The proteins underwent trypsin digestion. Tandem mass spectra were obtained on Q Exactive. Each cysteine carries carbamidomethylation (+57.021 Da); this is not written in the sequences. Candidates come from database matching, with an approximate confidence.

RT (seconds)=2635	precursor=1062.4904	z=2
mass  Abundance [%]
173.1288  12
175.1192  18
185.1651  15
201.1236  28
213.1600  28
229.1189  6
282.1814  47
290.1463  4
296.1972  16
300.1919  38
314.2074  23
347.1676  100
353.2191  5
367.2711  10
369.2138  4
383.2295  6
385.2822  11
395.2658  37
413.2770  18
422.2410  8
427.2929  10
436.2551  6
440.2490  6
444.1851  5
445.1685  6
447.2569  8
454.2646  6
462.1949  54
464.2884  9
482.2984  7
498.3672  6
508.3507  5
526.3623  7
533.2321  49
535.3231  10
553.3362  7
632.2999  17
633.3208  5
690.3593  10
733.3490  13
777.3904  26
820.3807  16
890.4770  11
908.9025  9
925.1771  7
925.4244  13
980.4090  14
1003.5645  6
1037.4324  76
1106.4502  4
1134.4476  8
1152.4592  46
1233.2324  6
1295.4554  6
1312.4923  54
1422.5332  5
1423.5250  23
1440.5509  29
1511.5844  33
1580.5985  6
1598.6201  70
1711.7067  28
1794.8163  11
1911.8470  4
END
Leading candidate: VLSILSAQCN[Deamidated]GCSTVAN[Deamidated]GDR
Certainty: 99%
Formula: C84H142N26O34S2; Mass error: +1.8 ppm; Precursor neutral mass: 2122.966 Da; Residues whose order the peaks leave open: V1-L2
Explained peaks: [(347.17, "y3"), (1037.43, "y10"), (1598.62, "y15"), (1312.49, "y12"), (462.19, "y4"), (533.23, "y5"), (282.18, "b3-H2O"), (1152.46, "y11"), (300.19, "b3"), (395.27, "b4-H2O"), (1511.58, "y14"), (1440.55, "y13"), (201.12, "internal LS"), (1711.71, "y16"), (213.16, "b2"), (314.21, "internal LSI"), (1423.53, "y13-NH3"), (175.12, "y1"), (413.28, "b4"), (632.30, "y6"), (296.20, "internal LSI-H2O"), (820.38, "y8"), (185.17, "a2"), (980.41, "y9"), (733.35, "y7"), (173.13, "internal LS-CO"), (385.28, "a4"), (427.29, "internal LSIL"), (1134.45, "y11-H2O"), (526.36, "b5"), (1580.60, "y15-H2O"), (1295.46, "y12-NH3"), (498.37, "a5"), (445.17, "y4-NH3"), (508.35, "b5-H2O"), (1422.53, "y13-H2O"), (444.19, "y4-H2O"), (290.15, "y2")]